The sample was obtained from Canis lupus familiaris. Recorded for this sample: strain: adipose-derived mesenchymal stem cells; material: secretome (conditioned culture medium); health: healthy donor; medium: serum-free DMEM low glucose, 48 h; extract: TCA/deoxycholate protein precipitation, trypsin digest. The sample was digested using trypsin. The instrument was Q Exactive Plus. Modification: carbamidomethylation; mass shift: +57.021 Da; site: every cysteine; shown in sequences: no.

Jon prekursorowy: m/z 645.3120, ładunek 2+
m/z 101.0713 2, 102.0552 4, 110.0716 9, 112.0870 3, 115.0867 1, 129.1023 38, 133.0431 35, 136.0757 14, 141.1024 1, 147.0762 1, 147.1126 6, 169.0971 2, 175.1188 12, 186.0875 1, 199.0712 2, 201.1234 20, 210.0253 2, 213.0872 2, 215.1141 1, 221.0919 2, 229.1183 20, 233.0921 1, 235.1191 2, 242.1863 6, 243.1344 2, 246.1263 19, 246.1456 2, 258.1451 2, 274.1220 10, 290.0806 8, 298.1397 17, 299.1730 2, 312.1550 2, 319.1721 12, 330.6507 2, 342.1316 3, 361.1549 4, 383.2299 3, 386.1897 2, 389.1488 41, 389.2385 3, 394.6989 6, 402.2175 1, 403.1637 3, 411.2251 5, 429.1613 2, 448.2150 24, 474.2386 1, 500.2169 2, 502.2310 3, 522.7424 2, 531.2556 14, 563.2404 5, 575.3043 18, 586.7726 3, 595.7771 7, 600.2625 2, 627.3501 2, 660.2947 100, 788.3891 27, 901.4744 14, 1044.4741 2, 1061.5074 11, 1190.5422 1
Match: VECLKPDESGR (confident, 99%)
Precursor error: +1.0 ppm | Share of listed intensity explained: 74% | Bonds covered: 9 of 10 | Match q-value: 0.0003 | Residues whose order the peaks leave open: S9-G10
Annotation:
- y6, 660.2947
- b3, 389.1488
- imm. C(cam), 133.0431
- y7, 788.3891
- y4, 448.2150
- b2, 229.1183
- a2, 201.1234
- int. CL-CO, 246.1263
- y9²⁺, 531.2556
- y8, 901.4744
- y1, 175.1188
- y3, 319.1721
- y9, 1061.5074
- int. CL, 274.1220
- int. EC, 290.0806
- y10²⁺, 595.7771
- int. LK, 242.1863
- y7²⁺, 394.6989
- y5, 563.2404
- imm. E, 102.0552
- a3, 361.1549
- y10-H2O²⁺, 586.7726
- int. ECL, 403.1637
- imm. R-NH3, 112.0870
- int. PDE, 342.1316
- b4, 502.2310
- y9-NH3²⁺, 522.7424
- int. PD, 213.0872
- y9-NH3, 1044.4741
- int. PDES, 429.1613
- y6²⁺, 330.6507
- y10, 1190.5422
- int. CLK, 402.2175
- a4, 474.2386
- y2-NH3, 215.1141